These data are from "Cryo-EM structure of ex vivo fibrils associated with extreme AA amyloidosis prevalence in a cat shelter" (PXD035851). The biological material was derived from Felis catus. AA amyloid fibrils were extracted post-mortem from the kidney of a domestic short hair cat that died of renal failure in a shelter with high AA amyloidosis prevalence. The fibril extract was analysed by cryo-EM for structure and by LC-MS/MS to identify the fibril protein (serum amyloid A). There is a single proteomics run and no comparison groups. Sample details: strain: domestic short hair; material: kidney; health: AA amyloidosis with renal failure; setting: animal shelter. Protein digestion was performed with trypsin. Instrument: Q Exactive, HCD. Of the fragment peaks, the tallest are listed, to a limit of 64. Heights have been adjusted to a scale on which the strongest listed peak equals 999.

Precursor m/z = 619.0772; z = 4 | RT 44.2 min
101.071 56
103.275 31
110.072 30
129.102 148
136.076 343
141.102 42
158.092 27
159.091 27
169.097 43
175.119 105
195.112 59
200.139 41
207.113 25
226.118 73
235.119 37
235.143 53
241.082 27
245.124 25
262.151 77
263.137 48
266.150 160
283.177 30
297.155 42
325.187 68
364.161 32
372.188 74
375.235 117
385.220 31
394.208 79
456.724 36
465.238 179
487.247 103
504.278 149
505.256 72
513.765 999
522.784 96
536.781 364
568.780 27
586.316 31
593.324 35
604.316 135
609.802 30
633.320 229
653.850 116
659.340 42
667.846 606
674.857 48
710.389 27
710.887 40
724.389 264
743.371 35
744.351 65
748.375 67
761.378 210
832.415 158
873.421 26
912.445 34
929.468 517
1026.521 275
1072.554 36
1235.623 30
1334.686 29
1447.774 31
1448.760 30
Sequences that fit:
#1 AKGQPHEPQVYVLPPAQEELSR: 0.99
Modified residues: none
Calculated monoisotopic mass: 2472.2761 Da
Precursor mass error: +1.4 ppm
Explained intensity: 87%
Backbone bonds with an ion: 17 of 21
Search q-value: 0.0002
Observed mass: 2472.280 Da
Labelled peaks: 513.765 is y9++, 667.846 is b12++, 929.468 is y8, 536.781 is b10++, 136.076 is immonium Y, 1026.521 is y9, 724.389 is b13++, 633.320 is y5, 761.378 is y6, 465.238 is y8++, 266.150 is int PPA, 832.415 is y7, 504.278 is y4, 375.235 is y3, 175.119 is y1, 487.247 is b9++, 394.208 is int PPAQ, 262.151 is y2, 372.188 is y6-H2O++, 226.118 is int QP, 505.256 is y9-NH3++, 325.187 is int PQV, 748.375 is b7, 744.351 is y6-NH3, 195.112 is int PP, 101.071 is immonium Q, 235.143 is int VY-CO, 263.137 is int VY, 169.097 is int PA, 141.102 is int PA-CO, 297.155 is int PAQ, 200.139 is b2, 235.119 is int PH, 1072.554 is b10, 456.724 is y8-NH3++, 743.371 is y6-H2O, 912.445 is y8-NH3, 364.161 is int PHE, 385.220 is b4, 1447.774 is b13, 1235.623 is b11, 110.072 is immonium H, 609.802 is b11-NH3++, 1334.686 is b12, 158.092 is y1-NH3, 245.124 is y2-NH3, 207.113 is b6+++